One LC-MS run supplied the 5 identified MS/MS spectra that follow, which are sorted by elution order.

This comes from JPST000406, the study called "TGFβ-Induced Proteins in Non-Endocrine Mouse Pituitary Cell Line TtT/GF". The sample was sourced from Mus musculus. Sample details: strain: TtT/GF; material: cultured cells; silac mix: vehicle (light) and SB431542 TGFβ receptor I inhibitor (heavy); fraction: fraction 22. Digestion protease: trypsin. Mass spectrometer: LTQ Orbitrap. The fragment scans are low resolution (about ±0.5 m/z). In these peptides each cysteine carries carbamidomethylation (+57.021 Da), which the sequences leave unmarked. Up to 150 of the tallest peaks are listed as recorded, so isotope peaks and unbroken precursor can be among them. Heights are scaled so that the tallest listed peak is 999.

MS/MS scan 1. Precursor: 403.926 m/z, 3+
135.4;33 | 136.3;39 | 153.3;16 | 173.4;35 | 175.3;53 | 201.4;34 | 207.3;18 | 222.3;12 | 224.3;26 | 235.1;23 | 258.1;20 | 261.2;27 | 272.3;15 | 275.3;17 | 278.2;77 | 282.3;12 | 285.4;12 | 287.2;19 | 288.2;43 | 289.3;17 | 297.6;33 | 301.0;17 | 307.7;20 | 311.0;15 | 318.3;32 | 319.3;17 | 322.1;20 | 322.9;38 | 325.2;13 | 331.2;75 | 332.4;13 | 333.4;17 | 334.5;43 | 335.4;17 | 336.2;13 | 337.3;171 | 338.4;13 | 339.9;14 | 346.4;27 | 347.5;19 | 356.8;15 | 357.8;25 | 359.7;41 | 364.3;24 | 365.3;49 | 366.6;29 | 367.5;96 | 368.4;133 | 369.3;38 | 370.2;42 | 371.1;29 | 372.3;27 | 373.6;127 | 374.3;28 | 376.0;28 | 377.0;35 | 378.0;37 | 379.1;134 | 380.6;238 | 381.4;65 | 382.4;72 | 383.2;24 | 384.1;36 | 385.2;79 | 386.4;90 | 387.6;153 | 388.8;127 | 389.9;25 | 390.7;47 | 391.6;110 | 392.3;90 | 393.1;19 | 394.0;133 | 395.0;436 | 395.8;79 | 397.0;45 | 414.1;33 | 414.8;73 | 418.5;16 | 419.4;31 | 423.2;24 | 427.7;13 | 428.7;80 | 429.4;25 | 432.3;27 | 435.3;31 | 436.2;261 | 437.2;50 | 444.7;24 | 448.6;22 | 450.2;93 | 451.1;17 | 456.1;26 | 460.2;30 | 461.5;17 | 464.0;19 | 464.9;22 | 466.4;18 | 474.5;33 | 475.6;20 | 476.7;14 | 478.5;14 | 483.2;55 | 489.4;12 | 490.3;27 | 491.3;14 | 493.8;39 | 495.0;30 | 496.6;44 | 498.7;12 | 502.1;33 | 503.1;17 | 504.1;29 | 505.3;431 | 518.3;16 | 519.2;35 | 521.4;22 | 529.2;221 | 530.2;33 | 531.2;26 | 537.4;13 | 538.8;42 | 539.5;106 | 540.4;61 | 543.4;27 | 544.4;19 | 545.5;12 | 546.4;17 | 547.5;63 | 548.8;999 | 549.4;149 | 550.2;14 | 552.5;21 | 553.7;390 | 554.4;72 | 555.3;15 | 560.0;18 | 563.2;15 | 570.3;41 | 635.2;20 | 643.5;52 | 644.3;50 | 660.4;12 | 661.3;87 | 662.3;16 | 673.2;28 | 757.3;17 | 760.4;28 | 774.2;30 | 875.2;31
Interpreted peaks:
548.8: y10++
505.3: y9++
436.2: y4
380.6: y7++
529.2: b10++ or b5-H2O
337.3: y3
387.6: b7++
549.4: y5
379.1: b7-NH3++ or b7-H2O++
450.2: b4
661.3: b6
760.4: y7
451.1: b4 13C
662.3: b6 13C
550.2: y5 13C
What it could be:
1) LSK[+6.0201]DPNIVIAK[+6.0201] (99%)

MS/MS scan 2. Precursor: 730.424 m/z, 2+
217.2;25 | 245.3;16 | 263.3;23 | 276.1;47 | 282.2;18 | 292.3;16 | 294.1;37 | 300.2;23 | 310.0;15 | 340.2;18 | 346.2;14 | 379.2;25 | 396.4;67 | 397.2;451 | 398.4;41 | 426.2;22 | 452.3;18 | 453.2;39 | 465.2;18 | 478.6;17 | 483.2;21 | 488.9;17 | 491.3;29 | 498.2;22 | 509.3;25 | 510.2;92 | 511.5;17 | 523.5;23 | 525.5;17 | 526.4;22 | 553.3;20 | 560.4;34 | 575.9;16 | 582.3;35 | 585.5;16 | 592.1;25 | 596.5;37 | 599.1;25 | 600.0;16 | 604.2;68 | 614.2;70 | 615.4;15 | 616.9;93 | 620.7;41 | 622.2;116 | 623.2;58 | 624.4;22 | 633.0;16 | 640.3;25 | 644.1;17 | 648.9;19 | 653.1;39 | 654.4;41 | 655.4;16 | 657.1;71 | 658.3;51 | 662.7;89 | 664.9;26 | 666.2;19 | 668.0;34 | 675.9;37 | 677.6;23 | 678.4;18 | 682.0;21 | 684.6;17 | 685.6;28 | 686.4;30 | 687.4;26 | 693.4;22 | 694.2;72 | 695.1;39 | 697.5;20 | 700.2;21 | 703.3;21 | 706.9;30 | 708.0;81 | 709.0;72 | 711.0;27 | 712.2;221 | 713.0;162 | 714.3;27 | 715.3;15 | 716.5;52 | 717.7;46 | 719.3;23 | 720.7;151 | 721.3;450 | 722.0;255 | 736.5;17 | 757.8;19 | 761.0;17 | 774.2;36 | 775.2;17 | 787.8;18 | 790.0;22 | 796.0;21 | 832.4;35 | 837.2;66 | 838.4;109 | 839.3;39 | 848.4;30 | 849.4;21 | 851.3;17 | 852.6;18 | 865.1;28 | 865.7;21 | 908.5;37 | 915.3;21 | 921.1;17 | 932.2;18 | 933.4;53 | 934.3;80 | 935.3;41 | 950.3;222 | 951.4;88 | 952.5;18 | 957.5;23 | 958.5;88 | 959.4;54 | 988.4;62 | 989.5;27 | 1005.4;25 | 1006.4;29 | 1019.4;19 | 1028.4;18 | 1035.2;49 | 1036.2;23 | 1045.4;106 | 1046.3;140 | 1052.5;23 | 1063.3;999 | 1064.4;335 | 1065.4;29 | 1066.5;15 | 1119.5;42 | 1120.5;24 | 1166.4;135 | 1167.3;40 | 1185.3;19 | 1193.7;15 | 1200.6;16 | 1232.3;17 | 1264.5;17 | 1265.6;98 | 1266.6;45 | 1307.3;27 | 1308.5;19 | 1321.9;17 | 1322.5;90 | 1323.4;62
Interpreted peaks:
1063.3: b10
397.2: y3
721.3: prec-H2O++
1064.4: b10 13C
950.3: b9
1046.3: b10-NH3
1166.4: y10
622.2: b6
838.4: y7
1045.4: b10-H2O
1265.6: y11
510.2: y4
1322.5: y12
604.2: b6-H2O
837.2: b8
1323.4: y12 13C
276.1: b3-H2O
1266.6: y11 13C
398.4: y3 13C
1167.3: y10 13C
839.3: y7 13C
294.1: b3
1052.5: y9
What it could be:
1) HGVNTISQIIPFK[+6.0201] (99%)

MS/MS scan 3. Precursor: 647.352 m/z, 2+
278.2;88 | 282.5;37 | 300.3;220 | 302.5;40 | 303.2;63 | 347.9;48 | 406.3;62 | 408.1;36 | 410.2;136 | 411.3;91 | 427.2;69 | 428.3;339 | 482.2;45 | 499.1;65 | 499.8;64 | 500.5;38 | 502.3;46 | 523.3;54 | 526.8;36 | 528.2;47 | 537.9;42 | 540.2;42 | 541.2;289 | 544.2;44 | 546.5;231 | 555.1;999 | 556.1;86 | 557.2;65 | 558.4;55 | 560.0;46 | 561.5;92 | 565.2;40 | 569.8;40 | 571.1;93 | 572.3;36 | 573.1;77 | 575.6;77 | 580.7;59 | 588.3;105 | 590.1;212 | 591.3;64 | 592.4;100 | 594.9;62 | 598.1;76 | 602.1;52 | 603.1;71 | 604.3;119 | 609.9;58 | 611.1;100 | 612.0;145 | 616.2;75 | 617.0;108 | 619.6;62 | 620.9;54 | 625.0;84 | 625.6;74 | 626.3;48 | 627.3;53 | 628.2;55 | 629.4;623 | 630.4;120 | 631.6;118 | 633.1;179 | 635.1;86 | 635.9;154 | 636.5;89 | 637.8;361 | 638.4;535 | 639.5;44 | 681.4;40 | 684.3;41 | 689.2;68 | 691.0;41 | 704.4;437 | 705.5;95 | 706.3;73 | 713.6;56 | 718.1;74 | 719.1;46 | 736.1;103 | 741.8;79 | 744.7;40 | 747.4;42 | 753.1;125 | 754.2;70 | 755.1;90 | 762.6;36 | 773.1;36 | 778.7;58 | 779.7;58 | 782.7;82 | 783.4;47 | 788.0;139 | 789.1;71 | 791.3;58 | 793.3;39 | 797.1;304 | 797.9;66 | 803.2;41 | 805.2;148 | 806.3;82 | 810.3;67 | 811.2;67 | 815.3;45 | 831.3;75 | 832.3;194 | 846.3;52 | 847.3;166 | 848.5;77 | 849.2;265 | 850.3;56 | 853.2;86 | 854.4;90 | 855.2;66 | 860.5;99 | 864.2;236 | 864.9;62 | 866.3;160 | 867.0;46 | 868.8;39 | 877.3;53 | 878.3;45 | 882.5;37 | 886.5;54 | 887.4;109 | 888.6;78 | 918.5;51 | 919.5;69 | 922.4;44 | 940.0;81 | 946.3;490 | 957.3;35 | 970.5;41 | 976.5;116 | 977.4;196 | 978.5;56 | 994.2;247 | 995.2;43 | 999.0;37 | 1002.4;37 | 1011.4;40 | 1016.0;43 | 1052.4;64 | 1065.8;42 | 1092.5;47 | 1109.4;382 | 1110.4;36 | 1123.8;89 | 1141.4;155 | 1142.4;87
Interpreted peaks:
555.1: y8++
638.4: prec-H2O++
946.3: y7
704.4: y5
1109.4: y8
541.2: y4
849.2: b7-NH3
994.2: b8
590.1: b5
832.3: y6
866.3: b7
1141.4: b9
410.2: y3-H2O
753.1: b6
736.1: b6-NH3
705.5: y5 13C
1142.4: b9 13C
573.1: b5-NH3
754.2: b6 13C
850.3: b7-NH3 13C
347.9: b3
815.3: y6-NH3
995.2: b8 13C
1110.4: y8 13C
What it could be:
1) ALYNQYLQFK[+6.0201] (99%)

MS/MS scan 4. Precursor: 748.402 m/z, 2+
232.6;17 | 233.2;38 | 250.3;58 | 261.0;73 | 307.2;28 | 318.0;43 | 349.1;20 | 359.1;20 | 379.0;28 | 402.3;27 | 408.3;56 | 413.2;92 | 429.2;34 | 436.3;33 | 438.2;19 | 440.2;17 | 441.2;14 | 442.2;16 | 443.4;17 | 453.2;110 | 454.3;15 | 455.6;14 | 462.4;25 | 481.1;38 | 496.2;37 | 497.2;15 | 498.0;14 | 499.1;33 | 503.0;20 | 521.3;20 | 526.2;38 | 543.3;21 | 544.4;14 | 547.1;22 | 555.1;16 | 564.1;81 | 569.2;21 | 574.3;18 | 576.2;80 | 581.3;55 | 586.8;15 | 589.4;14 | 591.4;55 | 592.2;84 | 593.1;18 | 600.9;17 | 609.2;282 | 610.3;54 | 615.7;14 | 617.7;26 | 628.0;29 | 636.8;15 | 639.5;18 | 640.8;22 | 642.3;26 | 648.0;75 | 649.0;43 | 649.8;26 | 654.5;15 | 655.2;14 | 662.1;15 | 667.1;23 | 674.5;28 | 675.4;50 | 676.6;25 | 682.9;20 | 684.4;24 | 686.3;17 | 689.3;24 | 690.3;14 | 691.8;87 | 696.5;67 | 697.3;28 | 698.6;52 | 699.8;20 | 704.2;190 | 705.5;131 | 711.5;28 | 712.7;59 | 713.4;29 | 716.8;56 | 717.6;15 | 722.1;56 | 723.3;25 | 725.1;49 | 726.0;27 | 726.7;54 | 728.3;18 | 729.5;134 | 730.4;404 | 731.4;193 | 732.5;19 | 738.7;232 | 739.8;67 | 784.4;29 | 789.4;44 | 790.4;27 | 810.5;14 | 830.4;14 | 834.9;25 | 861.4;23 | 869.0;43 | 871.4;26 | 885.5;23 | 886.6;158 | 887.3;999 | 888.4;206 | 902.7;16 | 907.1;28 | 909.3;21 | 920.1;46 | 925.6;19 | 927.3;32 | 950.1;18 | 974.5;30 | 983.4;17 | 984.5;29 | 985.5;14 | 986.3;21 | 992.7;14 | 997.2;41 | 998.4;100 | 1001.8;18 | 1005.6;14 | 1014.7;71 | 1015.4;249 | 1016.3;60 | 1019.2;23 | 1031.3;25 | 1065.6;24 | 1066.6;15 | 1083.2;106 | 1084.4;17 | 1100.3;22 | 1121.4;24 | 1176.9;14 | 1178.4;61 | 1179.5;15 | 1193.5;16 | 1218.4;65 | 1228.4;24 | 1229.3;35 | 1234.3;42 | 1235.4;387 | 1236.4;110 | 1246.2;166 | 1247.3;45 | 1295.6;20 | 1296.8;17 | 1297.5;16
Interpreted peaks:
887.3: y7
1235.4: y10
609.2: b5
1015.4: y8
888.4: y7 13C
1236.4: y10 13C
453.2: a4
998.4: y8-NH3
413.2: y3
691.8: y11++
592.2: b5-NH3
576.2: y4
261.0: b2
1178.4: y9
1016.3: y8 13C
610.3: b5 13C
318.0: b3
481.1: b4
1229.3: b10-NH3
1228.4: b10-H2O
593.1: b5-NH3 13C
1179.5: y9 13C
What it could be:
1) LFGYQPTIYYPK[+6.0201] (99%)

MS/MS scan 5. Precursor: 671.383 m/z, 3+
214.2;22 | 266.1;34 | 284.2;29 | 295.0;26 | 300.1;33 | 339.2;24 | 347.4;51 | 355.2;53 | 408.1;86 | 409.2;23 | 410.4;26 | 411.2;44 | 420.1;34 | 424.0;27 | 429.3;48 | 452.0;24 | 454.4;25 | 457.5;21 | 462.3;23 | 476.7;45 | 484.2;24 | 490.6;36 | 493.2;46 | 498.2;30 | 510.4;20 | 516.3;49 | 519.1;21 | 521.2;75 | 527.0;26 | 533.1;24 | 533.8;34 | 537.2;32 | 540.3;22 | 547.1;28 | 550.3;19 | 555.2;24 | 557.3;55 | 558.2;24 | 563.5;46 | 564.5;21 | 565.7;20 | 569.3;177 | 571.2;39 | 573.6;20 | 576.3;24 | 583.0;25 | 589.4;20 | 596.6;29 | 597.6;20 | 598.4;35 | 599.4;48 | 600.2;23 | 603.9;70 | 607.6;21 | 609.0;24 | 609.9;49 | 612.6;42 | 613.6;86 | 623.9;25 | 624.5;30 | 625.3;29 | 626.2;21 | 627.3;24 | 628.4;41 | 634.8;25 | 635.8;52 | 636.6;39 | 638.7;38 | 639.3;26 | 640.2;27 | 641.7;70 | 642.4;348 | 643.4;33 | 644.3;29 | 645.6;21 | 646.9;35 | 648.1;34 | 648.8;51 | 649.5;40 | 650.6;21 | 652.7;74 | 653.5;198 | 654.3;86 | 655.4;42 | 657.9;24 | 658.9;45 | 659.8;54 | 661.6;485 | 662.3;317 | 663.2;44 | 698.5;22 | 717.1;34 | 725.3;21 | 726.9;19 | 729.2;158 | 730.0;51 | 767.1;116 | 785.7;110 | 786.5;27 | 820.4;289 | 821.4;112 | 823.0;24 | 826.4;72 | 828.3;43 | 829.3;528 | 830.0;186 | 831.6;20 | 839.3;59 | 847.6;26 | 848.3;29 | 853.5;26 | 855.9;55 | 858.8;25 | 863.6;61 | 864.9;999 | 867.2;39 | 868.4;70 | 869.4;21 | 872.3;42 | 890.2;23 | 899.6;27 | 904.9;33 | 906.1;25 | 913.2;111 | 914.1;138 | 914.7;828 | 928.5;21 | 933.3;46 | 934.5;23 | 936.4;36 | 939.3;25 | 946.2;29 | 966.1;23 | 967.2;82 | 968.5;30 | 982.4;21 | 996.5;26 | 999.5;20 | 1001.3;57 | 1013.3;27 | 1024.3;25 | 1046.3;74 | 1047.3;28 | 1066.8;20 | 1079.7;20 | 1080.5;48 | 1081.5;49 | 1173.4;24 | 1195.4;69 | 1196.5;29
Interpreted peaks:
864.9: y15++
914.7: y16++
829.3: y14++
642.4: y17+++
820.4: y14-H2O++
729.2: y12++
785.7: y13++
355.2: b4
628.4: y5
284.2: b3
555.2: b6
What it could be:
1) SPVASIVYELNPNFK[+6.0201]PPK[+6.0201] (99%)